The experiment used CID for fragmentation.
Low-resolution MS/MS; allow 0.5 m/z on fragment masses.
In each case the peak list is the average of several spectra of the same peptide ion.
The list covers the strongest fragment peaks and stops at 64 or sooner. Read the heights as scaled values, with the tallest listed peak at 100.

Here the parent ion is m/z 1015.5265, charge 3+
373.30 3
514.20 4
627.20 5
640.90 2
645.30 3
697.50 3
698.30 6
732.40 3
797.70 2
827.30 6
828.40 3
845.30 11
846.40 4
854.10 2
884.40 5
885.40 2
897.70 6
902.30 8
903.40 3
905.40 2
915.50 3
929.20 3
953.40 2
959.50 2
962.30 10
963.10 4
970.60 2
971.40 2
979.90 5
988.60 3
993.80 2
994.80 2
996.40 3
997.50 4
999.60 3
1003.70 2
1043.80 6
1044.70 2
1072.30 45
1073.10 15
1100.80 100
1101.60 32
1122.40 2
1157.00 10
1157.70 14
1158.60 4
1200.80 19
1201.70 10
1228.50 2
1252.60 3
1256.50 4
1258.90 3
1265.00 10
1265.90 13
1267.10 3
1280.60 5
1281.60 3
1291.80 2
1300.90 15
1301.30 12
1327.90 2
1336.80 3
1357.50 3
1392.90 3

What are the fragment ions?
1280.60 y12
854.10 y16^2
962.30 y18^2
1072.30 y20^2
1100.80 y21^2
1157.00 y22^2
1200.80 y23^2
1265.00 y24^2
1300.90 y25^2
645.30 b6
732.40 b7
845.30 b8
902.30 b9
959.50 b10
1122.40 b11
1336.80 b26^2
627.20 b6-H2O
827.30 b8-H2O
884.40 b9-H2O
828.40 b8-H2O+i
846.40 b8+i
885.40 b9-H2O+i
903.40 b9+i
1281.60 y12+i

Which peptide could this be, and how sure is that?
LFALAESLGGYESLAELPAIMTHASVPEK (0.99)

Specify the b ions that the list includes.
b6, b7, b8, b9, b10, b11 and b26.